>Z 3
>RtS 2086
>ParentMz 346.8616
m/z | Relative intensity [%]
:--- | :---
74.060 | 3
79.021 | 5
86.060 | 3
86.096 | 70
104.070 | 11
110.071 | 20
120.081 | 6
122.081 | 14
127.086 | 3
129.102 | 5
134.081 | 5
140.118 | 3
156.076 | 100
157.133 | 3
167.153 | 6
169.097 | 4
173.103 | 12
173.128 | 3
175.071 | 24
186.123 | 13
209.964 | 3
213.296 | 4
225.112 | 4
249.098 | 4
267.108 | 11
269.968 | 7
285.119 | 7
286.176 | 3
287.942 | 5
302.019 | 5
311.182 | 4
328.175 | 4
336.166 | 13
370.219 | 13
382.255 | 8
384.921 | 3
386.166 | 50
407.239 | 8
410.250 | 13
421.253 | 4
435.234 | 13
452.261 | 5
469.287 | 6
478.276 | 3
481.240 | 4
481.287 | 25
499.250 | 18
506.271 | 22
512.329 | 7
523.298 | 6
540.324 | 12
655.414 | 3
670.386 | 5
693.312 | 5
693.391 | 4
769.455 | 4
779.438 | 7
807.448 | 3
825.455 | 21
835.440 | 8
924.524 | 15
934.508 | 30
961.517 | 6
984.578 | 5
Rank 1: NVRVAITEH (confidence 99%)
Modified residues: none
Intensity explained: 54%
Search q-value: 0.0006
Protein: Abnormal spindle-like microcephaly-associated protein (ASPM, Q8IZT6)
Organism: Homo sapiens
Stretches of unproven order: none
Ion assignments: 74.060 (T immonium), 86.096 (L/I immonium), 110.071 (H immonium), 156.076 (y1), 186.123 (a2), 267.108 (y2-18), 285.119 (y2), 286.176 (internal AIT), 370.219 (b3), 386.166 (y3), 452.261 (b4-17), 469.287 (b4), 481.240 (y4-18), 499.250 (y4), 512.329 (a5), 523.298 (b5-17), 540.324 (b5), 807.448 (y7-18), 825.455 (y7), 924.524 (y8)

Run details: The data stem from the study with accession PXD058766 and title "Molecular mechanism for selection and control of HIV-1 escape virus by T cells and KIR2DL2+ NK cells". The study covers Homo sapiens and Human immunodeficiency virus 1. Experimental condition: strain: CD4.221-C*12:02; material: B lymphoblastoid cells; treatment: HIV-1 NL4-3 infection; genotype: virus wild type; time: 3 days post infection; extract: HLA class I peptides (W6/32 immunoprecipitation); fraction: odd fraction pool. The peptides went into the measurement without being digested by a protease. Instrument of acquisition: Q Exactive HF.